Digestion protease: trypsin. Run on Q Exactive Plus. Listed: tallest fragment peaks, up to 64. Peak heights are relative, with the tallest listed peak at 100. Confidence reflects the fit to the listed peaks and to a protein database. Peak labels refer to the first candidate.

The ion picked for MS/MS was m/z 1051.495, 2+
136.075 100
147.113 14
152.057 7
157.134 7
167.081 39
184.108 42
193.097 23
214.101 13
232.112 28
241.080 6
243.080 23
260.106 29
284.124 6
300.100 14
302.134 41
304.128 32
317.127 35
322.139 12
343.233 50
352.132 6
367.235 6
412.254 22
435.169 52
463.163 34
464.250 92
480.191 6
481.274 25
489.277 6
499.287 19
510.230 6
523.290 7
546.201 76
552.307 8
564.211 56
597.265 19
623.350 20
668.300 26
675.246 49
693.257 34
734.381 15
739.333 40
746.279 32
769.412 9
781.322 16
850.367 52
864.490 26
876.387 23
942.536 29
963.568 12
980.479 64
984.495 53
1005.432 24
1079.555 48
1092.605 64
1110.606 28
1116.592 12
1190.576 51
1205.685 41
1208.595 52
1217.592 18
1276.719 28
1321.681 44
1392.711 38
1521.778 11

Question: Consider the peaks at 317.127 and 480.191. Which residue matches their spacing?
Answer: Gap: 163.064 | Match: tyrosine (Y) | Residue mass: 163.063

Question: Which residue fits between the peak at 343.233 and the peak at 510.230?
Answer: The distance between the peaks is 166.997, which fits the residue mass of serine (S) with phosphorylation, 166.998.

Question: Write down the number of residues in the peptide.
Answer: Residue count: 19.

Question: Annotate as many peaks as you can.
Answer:
147.11 y1 +K
343.23 y3 +PV
510.23 y4 +S(ph)
597.27 y5 +S
668.30 y6 +A
739.33 y7 +A
980.48 y9 +IQ
1079.56 y10 +V
1208.60 y11 +E
1321.68 y12 +I
1392.71 y13 +A
260.11 b2 +QM
317.13 b3 +G
480.19 b4 +Y
781.32 b7 +TEA
412.25 y4-H3PO4
499.29 y5-H3PO4
769.41 y8-H3PO4
850.37 y8-NH3
1110.61 y11-H3PO4
1190.58 y11-H2O
243.08 b2-NH3
300.10 b3-NH3
463.16 b4-NH3
564.21 b5-NH3
693.26 b6-NH3
876.39 b8-H2O
1005.43 b9-H2O
1217.59 b11-H2O
232.11 a2
284.12 int. TEA-H2O
302.13 int. TEA
304.13 int. GYT-H2O
322.14 int. GYT
352.13 int. MGY
136.08 Imm-Y

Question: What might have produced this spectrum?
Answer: QMGYTEAIEVIQAASS(ph)PVK
Estimated confidence: very strong, 98%

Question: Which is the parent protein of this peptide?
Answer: Nuclear factor NF-kappa-B p105 subunit (NFKB1, P19838), residues 878 to 896.

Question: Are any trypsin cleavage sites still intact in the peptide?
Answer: None present.

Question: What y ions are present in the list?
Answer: y1, y3, y4, y5, y6, y7, y9, y10, y11, y12 and y13.